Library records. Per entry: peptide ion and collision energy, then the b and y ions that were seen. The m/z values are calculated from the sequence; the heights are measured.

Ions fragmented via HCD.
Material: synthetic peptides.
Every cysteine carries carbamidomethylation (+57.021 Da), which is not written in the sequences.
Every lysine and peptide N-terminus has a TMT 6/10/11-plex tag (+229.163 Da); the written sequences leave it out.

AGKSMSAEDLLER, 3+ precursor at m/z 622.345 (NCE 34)
175.119 43 y1
301.207 6 b1
304.162 3 y2
401.763 4 b4^2
417.246 4 y3
467.283 6 b5^2
510.799 9 b6^2
530.330 37 y4
546.318 8 b7^2
610.839 9 b8^2
645.357 8 y5
668.353 100 b9^2
724.895 21 b10^2
774.399 3 y6
781.437 5 b11^2
782.914 6 y12^2
845.436 10 y7
845.958 10 b12^2
932.468 6 y8
1063.509 5 y9
1150.541 7 y10
1335.698 3 b9

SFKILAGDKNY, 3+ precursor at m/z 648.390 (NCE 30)
182.081 4 y1
317.202 11 b1
411.268 28 b3^2
464.271 4 b2
467.810 57 b4^2
524.352 96 b5^2
559.871 60 b6^2
645.895 100 b8^2
653.382 72 y3
740.450 11 y9^2
768.409 6 y4
813.985 12 y10^2
821.529 4 b3
825.430 31 y5
896.468 35 y6
934.613 5 b4
1009.552 17 y7
1047.697 2 b5
1122.636 7 y8

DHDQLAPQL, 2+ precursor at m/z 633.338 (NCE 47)
132.102 4 y1
260.160 8 y2
345.197 33 b1
357.213 14 y3
363.174 39 b4^2
419.716 1 b5^2
482.256 21 b2
597.283 100 b3
725.342 43 b4
838.426 8 b5
909.463 2 b6

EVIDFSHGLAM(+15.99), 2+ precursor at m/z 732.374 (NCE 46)
166.053 9 y1
237.090 7 y2
359.213 35 b1
458.281 36 b2
529.279 2 b7^2
557.790 4 b8^2
571.365 18 b3
686.392 100 b4
833.461 26 b5
920.493 29 b6

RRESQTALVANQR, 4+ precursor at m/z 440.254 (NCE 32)
175.119 10 y1
271.690 4 b2^2
296.173 3 b5^3
303.178 8 y2
329.856 17 b6^3
353.535 30 b7^3
391.230 8 b8^3
417.220 35 y3
443.756 4 b5^2
488.258 96 y4
494.280 21 b6^2
529.799 100 b7^2
586.341 85 b8^2
587.326 48 y5
635.875 18 b9^2
671.394 3 b10^2
700.410 12 y6

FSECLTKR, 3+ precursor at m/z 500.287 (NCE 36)
175.119 79 y1
266.692 7 y2^2
317.216 7 y3^2
373.758 10 y4^2
377.239 22 b1
453.773 72 y5^2
464.271 28 b2
518.295 7 y6^2
532.377 2 y2
561.811 46 y7^2
593.313 100 b3
633.424 6 y3
662.870 74 b7^2
746.509 4 y4
753.344 69 b4
866.428 18 b5
906.539 5 y5
967.476 14 b6
1035.582 3 y6
1122.614 11 y7

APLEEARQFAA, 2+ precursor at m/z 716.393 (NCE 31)
161.092 2 y2
301.207 76 b1
308.160 2 y3
398.260 2 b2
436.219 2 y4
498.787 15 b7^2
511.344 8 b3
562.817 5 b8^2
566.293 4 y10^2
592.320 3 y5
636.351 8 b9^2
640.387 19 b4
663.357 37 y6
671.869 17 b10^2
769.429 34 b5
792.400 14 y7
840.466 10 b6
921.442 7 y8
996.568 2 b7
1034.526 5 y9
1131.579 100 y10

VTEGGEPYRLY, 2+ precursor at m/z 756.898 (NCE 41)
182.081 7 y1
295.165 8 y2
329.239 68 b1
430.286 27 b2
451.266 13 y3
559.329 32 b3
609.819 16 b9^2
614.330 4 y4
616.350 24 b4
666.361 3 b10^2
673.372 52 b5
711.382 75 y5
802.414 100 b6
840.425 2 y6
897.446 4 y7
899.467 7 b7
954.468 35 y8
1062.531 8 b8
1083.510 9 y9
1184.558 25 y10

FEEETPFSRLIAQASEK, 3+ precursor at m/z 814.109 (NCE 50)
253.163 7 y2^2
376.276 70 y1
377.239 55 b1
505.318 16 y2
506.281 73 b2
592.350 26 y3
635.324 80 b3
663.387 20 y4
676.838 5 b9^2
764.366 100 b4
791.446 7 y5
862.483 12 y6
865.414 66 b5
962.467 3 b6
975.567 5 y7
1088.651 3 y8
1109.535 7 b7
1196.567 7 b8

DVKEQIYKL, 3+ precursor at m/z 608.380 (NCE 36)
345.197 51 b1
401.265 23 b3^2
444.266 15 b2
465.787 46 b4^2
489.360 23 y2
529.816 100 b5^2
586.358 56 b6^2
652.423 64 y3
667.890 26 b7^2
690.437 15 y7^2
739.971 44 y8^2
765.507 26 y4
893.566 21 y5
1022.608 10 y6
1058.625 13 b5
1171.709 8 b6

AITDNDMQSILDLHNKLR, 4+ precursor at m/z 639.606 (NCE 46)
175.119 31 y1
288.203 6 y2
301.207 99 b1
323.234 2 y3^2
380.256 4 y4^2
414.291 92 b2
448.785 19 y5^2
505.327 66 y6^2
515.339 41 b3
562.841 18 y7^2
619.383 25 y8^2
630.366 82 b4
645.461 5 y3
675.925 9 y9^2
719.441 17 y10^2
744.409 19 b5
759.504 12 y4
783.470 2 y11^2
859.436 100 b6
896.563 10 y5
990.476 6 b7
1009.647 7 y6
1124.674 7 y7
1237.758 5 y8

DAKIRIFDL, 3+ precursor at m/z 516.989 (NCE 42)
132.102 14 y1
247.129 14 y2
345.197 37 b1
387.250 100 b3^2
416.234 8 b2
443.792 32 b4^2
521.842 5 b5^2
567.366 3 y7^2
602.884 26 y8^2
663.382 5 y5
776.466 5 y6